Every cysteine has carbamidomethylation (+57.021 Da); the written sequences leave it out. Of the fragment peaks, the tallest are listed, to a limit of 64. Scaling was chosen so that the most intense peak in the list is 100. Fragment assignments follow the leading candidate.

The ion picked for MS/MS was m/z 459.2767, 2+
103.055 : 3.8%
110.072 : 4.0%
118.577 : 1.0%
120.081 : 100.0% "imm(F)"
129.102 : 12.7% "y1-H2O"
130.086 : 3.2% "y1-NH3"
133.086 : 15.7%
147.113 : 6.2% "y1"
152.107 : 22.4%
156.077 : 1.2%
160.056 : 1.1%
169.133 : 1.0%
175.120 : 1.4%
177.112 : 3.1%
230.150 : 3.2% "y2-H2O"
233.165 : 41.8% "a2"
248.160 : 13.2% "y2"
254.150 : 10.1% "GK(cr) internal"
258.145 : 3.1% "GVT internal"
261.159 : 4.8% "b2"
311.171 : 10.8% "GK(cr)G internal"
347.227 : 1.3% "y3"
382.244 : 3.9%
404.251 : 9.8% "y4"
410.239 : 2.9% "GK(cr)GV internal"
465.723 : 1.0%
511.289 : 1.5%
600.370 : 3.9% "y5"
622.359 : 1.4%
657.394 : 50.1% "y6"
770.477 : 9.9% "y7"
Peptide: FLGK(cr)GVTK [99%]
Modified residues: crotonylation on K4
Monoisotopic mass: 916.5382 Da
Precursor mass error: +0.7 ppm
Matched intensity: 82%
Source protein: Enolase (eno, P0A6Q1)
Position in protein: 59-66
Neutral mass: 916.539 Da

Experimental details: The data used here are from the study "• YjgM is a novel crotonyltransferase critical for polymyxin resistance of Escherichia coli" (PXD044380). The sample derives from Escherichia coli. The sample: material: whole-cell protein; genotype: wild type; extract: crotonyl-lysine peptide enrichment. Digestion protease: trypsin. The spectra come from Q Exactive, and fragmentation was by HCD.